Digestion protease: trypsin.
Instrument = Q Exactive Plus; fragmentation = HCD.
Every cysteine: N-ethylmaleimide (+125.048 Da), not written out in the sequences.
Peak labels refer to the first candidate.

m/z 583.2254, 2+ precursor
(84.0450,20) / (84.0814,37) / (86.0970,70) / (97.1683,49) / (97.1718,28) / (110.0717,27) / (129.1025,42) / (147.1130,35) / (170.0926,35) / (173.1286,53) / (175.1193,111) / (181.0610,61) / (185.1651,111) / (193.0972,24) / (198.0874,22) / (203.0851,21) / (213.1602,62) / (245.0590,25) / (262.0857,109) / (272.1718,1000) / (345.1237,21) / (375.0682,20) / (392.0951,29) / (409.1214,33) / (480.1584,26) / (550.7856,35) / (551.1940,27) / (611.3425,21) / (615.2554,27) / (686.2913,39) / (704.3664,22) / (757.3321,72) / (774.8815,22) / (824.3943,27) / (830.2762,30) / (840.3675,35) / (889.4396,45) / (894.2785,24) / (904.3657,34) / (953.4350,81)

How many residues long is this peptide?
A total of 9 residues.

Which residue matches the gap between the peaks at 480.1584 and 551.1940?
Observed 71.0356, residue mass 71.0371, matched to alanine (A).

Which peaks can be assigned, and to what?
175.12: y(1) +R, 272.17: y(2) +P, 615.26: y(4) +CD, 686.29: y(5) +A, 757.33: y(6) +A, 904.37: y(7) +M[+15.9949], 262.09: b(2) +NM[+15.9949], 409.12: b(3) +M[+15.9949], 480.16: b(4) +A, 551.19: b(5) +A, 894.28: b(7) +CD, 840.37: y(7)-CH4SO, 198.09: b(2)-CH4SO, 245.06: b(2)-NH3, 345.12: b(3)-CH4SO, 392.10: b(3)-NH3, 830.28: b(7)-CH4SO

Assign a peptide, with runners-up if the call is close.
- NM[+15.9949]M[+15.9949]AACDPR (prob. 99%)

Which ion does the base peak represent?
For m/z 272.1718, the assignment is y(2): the last 2 residues (PR), charge 1+.

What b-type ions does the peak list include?
b2, b3, b4, b5 and b7.

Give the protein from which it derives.
Tubulin beta-1 chain (betaTub56D, Q24560), residues 298 to 306; number of other genes with the same peptide: 6.